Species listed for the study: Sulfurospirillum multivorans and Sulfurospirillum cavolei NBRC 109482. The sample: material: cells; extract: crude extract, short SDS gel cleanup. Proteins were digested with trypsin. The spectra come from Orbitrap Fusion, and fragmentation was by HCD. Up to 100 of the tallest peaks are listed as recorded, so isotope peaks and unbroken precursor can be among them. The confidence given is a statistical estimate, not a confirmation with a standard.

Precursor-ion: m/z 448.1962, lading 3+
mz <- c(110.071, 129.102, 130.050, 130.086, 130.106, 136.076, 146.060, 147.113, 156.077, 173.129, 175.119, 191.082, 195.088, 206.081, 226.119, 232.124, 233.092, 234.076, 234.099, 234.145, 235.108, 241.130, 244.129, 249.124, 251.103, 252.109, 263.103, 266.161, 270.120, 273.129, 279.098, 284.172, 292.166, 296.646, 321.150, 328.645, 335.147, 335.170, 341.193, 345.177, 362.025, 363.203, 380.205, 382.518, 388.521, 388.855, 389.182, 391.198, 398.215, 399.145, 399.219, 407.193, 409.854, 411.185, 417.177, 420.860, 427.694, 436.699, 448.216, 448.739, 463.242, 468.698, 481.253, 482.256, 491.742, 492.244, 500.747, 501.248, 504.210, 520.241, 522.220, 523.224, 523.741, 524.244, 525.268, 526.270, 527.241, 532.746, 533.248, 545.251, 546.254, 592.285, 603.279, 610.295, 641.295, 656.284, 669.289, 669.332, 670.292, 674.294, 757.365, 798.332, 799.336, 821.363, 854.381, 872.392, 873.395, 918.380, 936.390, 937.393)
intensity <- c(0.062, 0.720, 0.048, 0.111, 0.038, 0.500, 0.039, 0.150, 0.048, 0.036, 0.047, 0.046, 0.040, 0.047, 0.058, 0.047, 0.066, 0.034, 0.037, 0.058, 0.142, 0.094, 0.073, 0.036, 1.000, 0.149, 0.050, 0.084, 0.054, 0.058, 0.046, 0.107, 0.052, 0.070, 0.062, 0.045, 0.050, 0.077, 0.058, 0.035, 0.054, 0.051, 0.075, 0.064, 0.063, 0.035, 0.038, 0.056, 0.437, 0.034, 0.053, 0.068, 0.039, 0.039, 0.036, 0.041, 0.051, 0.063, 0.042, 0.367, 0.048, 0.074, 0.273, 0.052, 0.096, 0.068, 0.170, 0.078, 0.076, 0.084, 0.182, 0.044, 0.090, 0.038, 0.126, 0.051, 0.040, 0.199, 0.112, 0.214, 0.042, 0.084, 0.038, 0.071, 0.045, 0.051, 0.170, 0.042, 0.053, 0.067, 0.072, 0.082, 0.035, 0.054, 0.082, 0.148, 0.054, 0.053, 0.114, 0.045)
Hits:
  DYKDFEM(ox)GGHK, 0.99
Mods: oxidation on M7 | Calculated monoisotopic mass: 1341.5660 Da | Precursor error: +0.6 ppm | Matched intensity: 75% | Bond coverage: 10 of 10 | Precursor neutral mass: 1341.567 Da
Explained peaks: 110.071 -> Imm-H, 129.102 -> y1-H2O+, 130.086 -> y1-NH3+, 130.106 -> y1-H2O+ 13C, 136.076 -> Imm-Y, 147.113 -> y1+, 195.088 -> internal GH, 235.108 -> internal DF-CO, 241.130 -> y5-CH4SO++, 244.129 -> internal KD, 251.103 -> a2+, 252.109 -> internal GGH, 263.103 -> internal DF, 266.161 -> y2-H2O+, 273.129 -> y5++, 279.098 -> b2+, 284.172 -> y2+, 292.166 -> internal YK, 328.645 -> y6-H2O++, 335.147 -> b5++, 341.193 -> y3+, 380.205 -> y4-H2O+, 389.182 -> b3-H2O+, 391.198 -> internal KDF, 398.215 -> y4+, 399.145 -> internal M(ox)GGH, 399.219 -> y4+ 13C, 407.193 -> b3+, 409.854 -> y10+++, 411.185 -> y7++, 436.699 -> y8-CH4SO++, 468.698 -> y8++, 481.253 -> y5-CH4SO+, 482.256 -> y5-CH4SO+ 13C, 500.747 -> y9-CH4SO++, 501.248 -> y9-CH4SO++ 13C, 504.210 -> b4-H2O+, 520.241 -> internal KDFE, 522.220 -> b4+, 523.224 -> b4+ 13C, 523.741 -> y9-H2O++, 524.244 -> y9-H2O++ 13C, 532.746 -> y9++, 533.248 -> y9++ 13C, 545.251 -> y5+, 546.254 -> y5+ 13C, 610.295 -> y6-CH4SO+, 641.295 -> a5+, 656.284 -> y6-H2O+, 669.289 -> b5+, 670.292 -> b5+ 13C, 674.294 -> y6+, 757.365 -> y7-CH4SO+, 798.332 -> b6+, 799.336 -> b6+ 13C, 821.363 -> y7+, 872.392 -> y8-CH4SO+, 873.395 -> y8-CH4SO+ 13C, 918.380 -> y8-H2O+, 936.390 -> y8+, 937.393 -> y8+ 13C